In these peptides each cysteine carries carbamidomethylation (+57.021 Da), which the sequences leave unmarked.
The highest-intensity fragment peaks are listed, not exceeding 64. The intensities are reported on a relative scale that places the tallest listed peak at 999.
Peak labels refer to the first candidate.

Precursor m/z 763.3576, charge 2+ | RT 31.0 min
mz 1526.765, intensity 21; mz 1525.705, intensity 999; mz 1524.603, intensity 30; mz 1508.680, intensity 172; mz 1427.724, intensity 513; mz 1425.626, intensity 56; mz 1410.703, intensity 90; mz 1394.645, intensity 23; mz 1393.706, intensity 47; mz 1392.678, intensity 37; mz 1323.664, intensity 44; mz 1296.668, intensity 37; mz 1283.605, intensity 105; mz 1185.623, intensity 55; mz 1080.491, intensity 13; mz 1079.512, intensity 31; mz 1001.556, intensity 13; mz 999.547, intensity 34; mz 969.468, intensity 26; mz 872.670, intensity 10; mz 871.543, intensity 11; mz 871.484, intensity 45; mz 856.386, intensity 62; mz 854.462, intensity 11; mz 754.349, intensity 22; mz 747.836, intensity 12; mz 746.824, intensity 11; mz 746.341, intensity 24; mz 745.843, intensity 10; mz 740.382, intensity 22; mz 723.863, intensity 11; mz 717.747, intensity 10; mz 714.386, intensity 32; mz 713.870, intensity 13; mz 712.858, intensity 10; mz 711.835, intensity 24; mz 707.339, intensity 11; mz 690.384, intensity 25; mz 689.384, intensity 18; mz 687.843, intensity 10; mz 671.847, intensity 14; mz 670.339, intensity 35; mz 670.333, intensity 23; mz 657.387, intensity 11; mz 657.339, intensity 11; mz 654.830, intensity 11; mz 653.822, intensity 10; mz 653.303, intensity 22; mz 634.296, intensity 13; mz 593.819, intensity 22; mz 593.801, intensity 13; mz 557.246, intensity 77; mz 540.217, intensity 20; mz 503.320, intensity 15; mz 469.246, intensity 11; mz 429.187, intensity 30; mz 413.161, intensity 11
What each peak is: [(503.320, "y(4)+"), (689.384, "y(6)+ +AD"), (856.386, "y(7)+ +S[+79.9663]"), (969.468, "y(8)+ +L"), (1283.605, "y(10)+ +WQ"), (429.187, "b(3)+ +NQW"), (557.246, "b(4)+ +Q"), (670.333, "b(5)+ +L"), (871.484, "y(8)-H3PO4+"), (999.547, "y(9)-H3PO4+"), (1079.512, "y(9)-H2O+"), (1080.491, "y(9)-NH3+"), (1185.623, "y(10)-H3PO4+"), (1394.645, "y(11)-NH3+"), (540.217, "b(4)-NH3+"), (653.303, "b(5)-NH3+"), (754.349, "prec-H2O++"), (1525.705, "prec+")]
Best candidate: NQWQLS[+79.9663]ADDLKK (confident)
Precursor error: +2.1 ppm
Matched intensity: 52%
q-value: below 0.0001
Source protein: 2',3'-cyclic-nucleotide 3'-phosphodiesterase (CNP, P09543)
Position in protein: 165-176
Taxon: Homo sapiens
Precursor neutral mass: 1524.701 Da
Stretches of unproven order: N1-Q2, A7-D8, D9-K12

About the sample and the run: The sample analysed here came from Homo sapiens. Sample conditions: strain: HEK293T; material: cell lysate; extract: TiO2 phosphopeptide enrichment; genotype: GFP only (control). Enzyme used for proteolysis: trypsin.